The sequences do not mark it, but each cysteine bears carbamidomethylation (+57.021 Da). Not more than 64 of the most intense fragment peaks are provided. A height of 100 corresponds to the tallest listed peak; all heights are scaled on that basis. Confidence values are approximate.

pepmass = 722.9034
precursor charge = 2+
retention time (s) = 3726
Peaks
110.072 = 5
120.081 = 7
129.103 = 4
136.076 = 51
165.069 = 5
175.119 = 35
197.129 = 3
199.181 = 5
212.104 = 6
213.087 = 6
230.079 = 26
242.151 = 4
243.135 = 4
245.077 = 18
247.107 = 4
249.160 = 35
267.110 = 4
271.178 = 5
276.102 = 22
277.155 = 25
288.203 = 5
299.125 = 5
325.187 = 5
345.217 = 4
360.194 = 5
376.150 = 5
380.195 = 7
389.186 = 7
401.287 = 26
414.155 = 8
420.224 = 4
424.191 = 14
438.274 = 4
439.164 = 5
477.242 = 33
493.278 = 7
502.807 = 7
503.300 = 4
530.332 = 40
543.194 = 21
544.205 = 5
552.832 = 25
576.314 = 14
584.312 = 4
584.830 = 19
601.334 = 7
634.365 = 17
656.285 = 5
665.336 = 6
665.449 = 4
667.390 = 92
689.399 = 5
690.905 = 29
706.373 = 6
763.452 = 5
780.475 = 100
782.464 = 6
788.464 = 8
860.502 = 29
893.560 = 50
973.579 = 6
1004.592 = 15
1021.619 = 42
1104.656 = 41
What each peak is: y1 +R (175.119); y2 +I (288.203); y3 +I (401.287); y4 +E (530.332); y5 +H (667.390); y6 +L (780.475); y7 +L (893.560); y8 +Q (1021.619); y9^2+ +M(ox) (584.830); b2 +LY (277.155); b3 +M(ox) (424.191); b5 +QL (665.336); y2-NH3 (271.178); y6-NH3 (763.452); y7-H2O^2+ (438.274); y8-NH3 (1004.592); y9-CH4SO (1104.656); y9-CH4SO^2+ (552.832); y9-NH3^2+ (576.314); b3-CH4SO (360.194); b5-CH4SO (601.334); a2 (249.160); precursor-CH4SO^2+ (690.905); internal QL (242.151); internal EI (243.135); internal HE (267.110); internal M(ox)Q (276.102); internal LHE (380.195); internal M(ox)QL (389.186); internal YM(ox)Q (439.164); internal LLHE (493.278); imm. H (110.072); imm. Y (136.076)
Matches: {"LYM(ox)QLLHEIIR": "99%"}
Modifications: oxidation on M3 | Elemental formula: C66H109N17O17S | Calculated monoisotopic mass: 1443.7908 Da | Share of listed intensity explained: 74% | Bonds covered: 9 of 10

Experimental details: Sampled organism(s): Homo sapiens. Precursor fragmentation: HCD.